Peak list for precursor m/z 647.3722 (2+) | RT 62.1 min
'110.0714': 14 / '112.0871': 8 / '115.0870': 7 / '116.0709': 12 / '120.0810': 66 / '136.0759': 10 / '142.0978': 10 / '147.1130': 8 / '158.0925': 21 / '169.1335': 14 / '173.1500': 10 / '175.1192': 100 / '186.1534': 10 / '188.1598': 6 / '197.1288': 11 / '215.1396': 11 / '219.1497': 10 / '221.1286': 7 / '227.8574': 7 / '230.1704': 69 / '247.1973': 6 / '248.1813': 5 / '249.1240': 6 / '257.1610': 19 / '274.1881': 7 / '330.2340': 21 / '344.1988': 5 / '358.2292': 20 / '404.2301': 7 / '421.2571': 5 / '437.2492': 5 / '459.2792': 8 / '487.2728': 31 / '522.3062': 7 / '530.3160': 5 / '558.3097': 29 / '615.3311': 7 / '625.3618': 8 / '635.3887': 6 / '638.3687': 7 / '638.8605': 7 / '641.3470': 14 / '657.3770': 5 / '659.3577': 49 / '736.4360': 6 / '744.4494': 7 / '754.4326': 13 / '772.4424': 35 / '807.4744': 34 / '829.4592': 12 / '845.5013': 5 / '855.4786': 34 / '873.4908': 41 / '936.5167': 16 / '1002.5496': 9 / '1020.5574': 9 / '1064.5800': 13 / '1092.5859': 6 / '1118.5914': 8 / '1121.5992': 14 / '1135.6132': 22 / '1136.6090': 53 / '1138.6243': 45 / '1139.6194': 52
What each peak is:
175.1192 → y1
230.1704 → cleaved tag
120.0810 → imm(F)
659.3577 → b4
873.4908 → b6
772.4424 → b5
807.4744 → y7
855.4786 → b6-18
487.2728 → b2
558.3097 → b3
158.0925 → y1-17
330.2340 → a1
358.2292 → b1
257.1610 → y2-17
936.5167 → y8
641.3470 → b4-18
754.4326 → b5-18
215.1396 → TL internal
197.1288 → TL-18 internal
1020.5574 → b7
1002.5496 → b7-18
459.2792 → a2
112.0871 → imm(R-17)
522.3062 → y4
638.8605 → prec-17^2
404.2301 → y3-17
221.1286 → TF-28 internal
274.1881 → y2
638.3687 → prec-18^2
744.4494 → a5
635.3887 → y5
249.1240 → TF internal
736.4360 → y6
530.3160 → a3
421.2571 → y3
Assignment: [+229.1629]-QEATLTFVR
How sure: near certain
Mods: a TMT 6/10/11-plex tag on the N-terminus
Chemical formula: C55[13C]4H97N14[15N]O17
Calculated mass: 1292.7291 Da
Share of listed intensity explained: 66%
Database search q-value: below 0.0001
Species: Drosophila melanogaster
Neutral mass: 1292.730 Da

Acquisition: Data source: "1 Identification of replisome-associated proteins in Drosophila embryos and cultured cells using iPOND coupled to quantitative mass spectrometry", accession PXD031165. Derived from Drosophila melanogaster. The sample: extract: iPOND streptavidin pull-down of EdU-labelled nascent chromatin; multiplexed conditions: EdU pulse and thymidine chase replicates. Digest: trypsin. Fragmentation was done with HCD.